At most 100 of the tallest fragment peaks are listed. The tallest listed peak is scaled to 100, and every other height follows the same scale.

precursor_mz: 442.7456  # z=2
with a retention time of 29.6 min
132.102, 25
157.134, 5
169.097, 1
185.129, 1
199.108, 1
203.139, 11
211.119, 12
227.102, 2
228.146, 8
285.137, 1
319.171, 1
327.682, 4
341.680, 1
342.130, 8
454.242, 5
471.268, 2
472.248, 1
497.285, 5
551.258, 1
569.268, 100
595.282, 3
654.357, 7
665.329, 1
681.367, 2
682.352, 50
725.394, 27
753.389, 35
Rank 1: ARPEDLAI
Certainty: confident
Close rivals: nothing close
Chemical formula: C38H65N11O13
Monoisotopic mass: 883.4763 Da
Error: +0.4 ppm
Bonds covered: 5 of 7
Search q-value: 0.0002
Protein: Gap junction alpha-3 protein (GJA3, Q9Y6H8)
Residues: 428-435
Observed mass: 883.477 Da
What each peak is: 569.268 is b5; 682.352 is b6; 753.389 is b7; 725.394 is a7; 132.102 is y1; 211.119 is b2-NH3; 203.139 is y2; 228.146 is b2; 342.130 is int(PED); 654.357 is a6; 454.242 is b4; 227.102 is int(PE); 341.680 is b6++; 285.137 is b5++; 665.329 is b6-NH3; 551.258 is b5-H2O; 185.129 is y2-H2O; 199.108 is int(PE-CO)

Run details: The sample under study is from Homo sapiens. The study quantifies dehydroalanine and dehydrobutyrine modifications on human lens proteins as a function of donor age and age-related nuclear cataract. Lenses from donors of different age groups, with or without cataract, were dissected into regions and fractionated by solubility before label-free proteomics. Sample conditions: material: lens fiber cells; extract: urea-insoluble fraction. Protein digestion was performed with trypsin. Mass spectrometer: Q Exactive. Fragmentation method: HCD.